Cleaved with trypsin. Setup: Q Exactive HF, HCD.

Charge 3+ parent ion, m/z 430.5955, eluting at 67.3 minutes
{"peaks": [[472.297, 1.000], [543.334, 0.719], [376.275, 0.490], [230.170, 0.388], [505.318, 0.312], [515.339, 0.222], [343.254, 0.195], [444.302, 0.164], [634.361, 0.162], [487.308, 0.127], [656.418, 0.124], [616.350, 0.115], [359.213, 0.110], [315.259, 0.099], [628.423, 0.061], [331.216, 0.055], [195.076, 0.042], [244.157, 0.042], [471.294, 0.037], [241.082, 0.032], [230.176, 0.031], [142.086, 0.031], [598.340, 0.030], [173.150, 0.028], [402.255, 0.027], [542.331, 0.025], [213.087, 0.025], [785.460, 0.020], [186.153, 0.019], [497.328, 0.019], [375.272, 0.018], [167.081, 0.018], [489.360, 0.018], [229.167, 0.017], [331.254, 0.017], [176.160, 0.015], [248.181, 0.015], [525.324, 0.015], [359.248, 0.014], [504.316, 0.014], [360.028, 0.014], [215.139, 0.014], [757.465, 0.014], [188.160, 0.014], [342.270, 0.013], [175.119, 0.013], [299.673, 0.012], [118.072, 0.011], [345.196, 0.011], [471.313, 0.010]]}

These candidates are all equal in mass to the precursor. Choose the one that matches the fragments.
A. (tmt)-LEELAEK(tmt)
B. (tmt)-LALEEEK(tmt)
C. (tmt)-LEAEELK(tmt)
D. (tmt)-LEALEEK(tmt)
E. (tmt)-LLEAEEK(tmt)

D, i.e. (tmt)-LEALEEK(tmt). b and y ions matched in the spectrum: 5 for A, 6 for B, 5 for C, 8 for D and 6 for E.

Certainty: probable
Marked peaks: 376.275 (y1); 505.318 (y2); 634.361 (y3); 343.254 (b1); 472.297 (b2); 543.334 (b3); 656.418 (b4); 785.460 (b5); 359.248 (y1-NH3); 487.308 (y2-H2O); 244.157 (y2-H2O++); 616.350 (y3-H2O); 525.324 (b3-H2O); 315.259 (a1); 444.302 (a2); 515.339 (a3); 628.423 (a4); 757.465 (a5); 230.170 (cleaved tag)